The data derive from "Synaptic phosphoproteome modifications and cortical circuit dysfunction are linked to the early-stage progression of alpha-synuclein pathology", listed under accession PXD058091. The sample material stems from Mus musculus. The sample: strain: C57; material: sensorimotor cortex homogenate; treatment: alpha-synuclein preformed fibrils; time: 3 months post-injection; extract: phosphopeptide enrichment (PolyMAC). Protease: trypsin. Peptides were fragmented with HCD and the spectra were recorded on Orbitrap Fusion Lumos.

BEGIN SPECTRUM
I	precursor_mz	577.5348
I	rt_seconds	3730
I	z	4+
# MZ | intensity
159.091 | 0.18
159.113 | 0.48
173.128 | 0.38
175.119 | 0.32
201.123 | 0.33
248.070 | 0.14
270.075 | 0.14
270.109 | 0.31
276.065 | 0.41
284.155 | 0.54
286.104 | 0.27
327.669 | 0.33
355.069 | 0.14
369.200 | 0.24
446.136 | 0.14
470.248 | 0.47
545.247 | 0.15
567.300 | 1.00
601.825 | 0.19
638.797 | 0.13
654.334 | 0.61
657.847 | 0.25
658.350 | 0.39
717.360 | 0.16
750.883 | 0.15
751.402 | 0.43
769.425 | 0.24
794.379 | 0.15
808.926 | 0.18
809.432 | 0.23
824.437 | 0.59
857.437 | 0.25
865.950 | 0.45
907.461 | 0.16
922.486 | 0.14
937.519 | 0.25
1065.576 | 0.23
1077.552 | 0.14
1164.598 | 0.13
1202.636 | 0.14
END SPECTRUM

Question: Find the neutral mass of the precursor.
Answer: (m/z − 1.00728) × 4 = 2306.110 Da.

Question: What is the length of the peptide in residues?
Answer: 21 amino acid residues.

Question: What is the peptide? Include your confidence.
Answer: DC(+57.02)TSINDSVLHQIGISPTGHR - high, 99%

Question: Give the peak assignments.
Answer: y5 567.300; y6 654.334; y8 824.437; y5 2+ 284.155; y4 470.248; y16 2+ 865.950; b2 276.065; int SI-CO 173.128; int SI 201.123; y6 2+ 327.669; y1 175.119; y16-NH3 2+ 857.437; y9 937.519; y3 369.200; y15 2+ isotope 809.432; y10 1065.576; y11 2+ 601.825; y15 2+ 808.926; y17 2+ 922.486; y11 1202.636; a2 248.070; b4-H2O 446.136

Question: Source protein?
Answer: Arf-GAP with Rho-GAP domain, ANK repeat and PH domain-containing protein 2 (Arap2, Q8BZ05), residues 37 to 57.